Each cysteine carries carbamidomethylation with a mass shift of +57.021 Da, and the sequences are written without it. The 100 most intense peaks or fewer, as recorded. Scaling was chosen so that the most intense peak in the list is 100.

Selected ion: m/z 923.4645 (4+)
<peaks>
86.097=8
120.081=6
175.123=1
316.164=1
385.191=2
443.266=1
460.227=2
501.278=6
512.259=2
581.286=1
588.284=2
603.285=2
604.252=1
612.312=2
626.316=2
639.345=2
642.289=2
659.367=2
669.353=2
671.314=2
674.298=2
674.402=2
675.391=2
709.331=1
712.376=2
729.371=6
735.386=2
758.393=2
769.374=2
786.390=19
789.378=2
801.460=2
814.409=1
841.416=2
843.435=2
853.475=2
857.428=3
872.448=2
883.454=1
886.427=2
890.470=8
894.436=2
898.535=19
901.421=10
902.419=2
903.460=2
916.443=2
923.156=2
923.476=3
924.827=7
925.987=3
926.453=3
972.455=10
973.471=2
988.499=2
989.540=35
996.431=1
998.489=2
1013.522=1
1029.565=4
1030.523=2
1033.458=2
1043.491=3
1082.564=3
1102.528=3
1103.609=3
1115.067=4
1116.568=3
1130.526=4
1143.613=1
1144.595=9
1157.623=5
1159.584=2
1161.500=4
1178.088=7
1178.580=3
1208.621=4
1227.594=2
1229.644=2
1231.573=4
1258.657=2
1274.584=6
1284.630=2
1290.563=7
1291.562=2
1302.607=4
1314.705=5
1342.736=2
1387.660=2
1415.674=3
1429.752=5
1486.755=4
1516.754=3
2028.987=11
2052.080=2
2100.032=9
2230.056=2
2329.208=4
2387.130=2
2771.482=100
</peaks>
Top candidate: LAAHPAISEVPAFSAEADAVLNTLAENFSLEHAER
P(correct): 0.99
Modifications: none
Calculated mass: 3689.8326 Da
Share of listed intensity explained: 24%
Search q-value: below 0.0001
Source protein: Adenylosuccinate lyase (purB_1, A0A0D0RWX6)
Residues: 47-81
Species: Pseudomonas fluorescens
Residues whose order the peaks leave open: L1-I7, S8-E9, P11-A12, S14-E16, D18-V20, L21-N22, S29-E31, H32-R35
Fragment assignments: 512.259 y4 | 841.416 y7 | 988.499 y8 | 1102.528 y9 | 1231.573 y10 | 1302.607 y11 | 1415.674 y12 | 1516.754 y13 | 872.448 y15^2+ | 2028.987 y18 | 2100.032 y19 | 2387.130 y22 | 674.402 b7 | 890.470 b9 | 989.540 b10 | 1157.623 b12 | 316.164 int. PAF | 86.097 imm L/I | 120.081 imm F

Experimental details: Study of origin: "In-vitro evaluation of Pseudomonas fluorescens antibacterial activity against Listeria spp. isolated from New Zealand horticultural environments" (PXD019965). The sample derives from Pseudomonas fluorescens. Recorded for this sample: material: cells; medium: BHI broth; time: 24 h growth; extract: whole-cell lysate, tryptic digest. Digestion enzyme: trypsin. What were the spectra measured on? TripleTOF 6600.